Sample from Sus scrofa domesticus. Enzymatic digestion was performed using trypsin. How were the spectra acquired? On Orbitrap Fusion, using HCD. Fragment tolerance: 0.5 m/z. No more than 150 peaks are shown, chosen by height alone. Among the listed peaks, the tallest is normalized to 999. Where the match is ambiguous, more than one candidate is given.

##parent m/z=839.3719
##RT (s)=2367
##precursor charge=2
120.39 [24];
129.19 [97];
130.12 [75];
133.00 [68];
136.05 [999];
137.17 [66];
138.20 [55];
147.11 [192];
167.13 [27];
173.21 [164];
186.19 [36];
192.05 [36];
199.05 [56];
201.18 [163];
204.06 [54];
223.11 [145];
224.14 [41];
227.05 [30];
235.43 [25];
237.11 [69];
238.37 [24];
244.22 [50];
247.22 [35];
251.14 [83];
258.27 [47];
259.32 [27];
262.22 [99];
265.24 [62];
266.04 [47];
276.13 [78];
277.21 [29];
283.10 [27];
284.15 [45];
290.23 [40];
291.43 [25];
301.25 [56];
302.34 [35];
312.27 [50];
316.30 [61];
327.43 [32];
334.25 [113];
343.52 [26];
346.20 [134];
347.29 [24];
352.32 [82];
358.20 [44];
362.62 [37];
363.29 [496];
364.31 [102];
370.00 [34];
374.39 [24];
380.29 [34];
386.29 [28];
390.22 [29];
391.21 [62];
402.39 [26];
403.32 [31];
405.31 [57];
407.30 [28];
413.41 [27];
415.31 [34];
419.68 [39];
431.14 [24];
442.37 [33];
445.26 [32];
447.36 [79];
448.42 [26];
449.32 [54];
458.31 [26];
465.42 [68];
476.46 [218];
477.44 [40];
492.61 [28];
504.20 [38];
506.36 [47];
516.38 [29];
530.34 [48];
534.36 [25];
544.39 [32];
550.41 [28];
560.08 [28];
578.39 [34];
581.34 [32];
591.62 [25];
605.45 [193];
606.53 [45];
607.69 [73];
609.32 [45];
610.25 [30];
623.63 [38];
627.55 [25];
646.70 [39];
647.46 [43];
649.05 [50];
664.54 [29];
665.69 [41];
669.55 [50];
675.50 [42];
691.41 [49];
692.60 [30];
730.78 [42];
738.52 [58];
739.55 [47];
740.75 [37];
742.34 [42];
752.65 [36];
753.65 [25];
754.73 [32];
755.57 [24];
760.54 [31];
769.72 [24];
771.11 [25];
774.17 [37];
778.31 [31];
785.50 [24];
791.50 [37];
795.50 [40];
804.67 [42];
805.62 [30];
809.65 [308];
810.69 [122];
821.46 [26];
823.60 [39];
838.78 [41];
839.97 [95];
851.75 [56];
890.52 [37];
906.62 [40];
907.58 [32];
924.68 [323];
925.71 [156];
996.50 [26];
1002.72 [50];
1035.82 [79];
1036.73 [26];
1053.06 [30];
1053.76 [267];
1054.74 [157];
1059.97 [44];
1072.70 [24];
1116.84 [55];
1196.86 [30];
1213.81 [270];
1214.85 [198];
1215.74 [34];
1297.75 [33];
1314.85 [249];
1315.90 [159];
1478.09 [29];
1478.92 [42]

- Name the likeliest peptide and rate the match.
  LSYTC(+57.02)EDGFEISEK
P(correct): 0.99

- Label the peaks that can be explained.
  120.39  immonium F
129.19  y1-H2O
136.05  immonium Y
147.11  y1
173.21  a2
201.18  b2
346.20  b3-H2O or y3-NH3
363.29  y3
447.36  b4-H2O
448.42  b4-H2O isotope
465.42  b4
476.46  y4
477.44  y4 isotope
605.45  y5
606.53  y5 isotope
752.65  y6
809.65  y7
810.69  y7 isotope
906.62  y8-H2O
924.68  y8
925.71  y8 isotope
1053.76  y9
1054.74  y9 isotope
1213.81  y10
1214.85  y10 isotope
1314.85  y11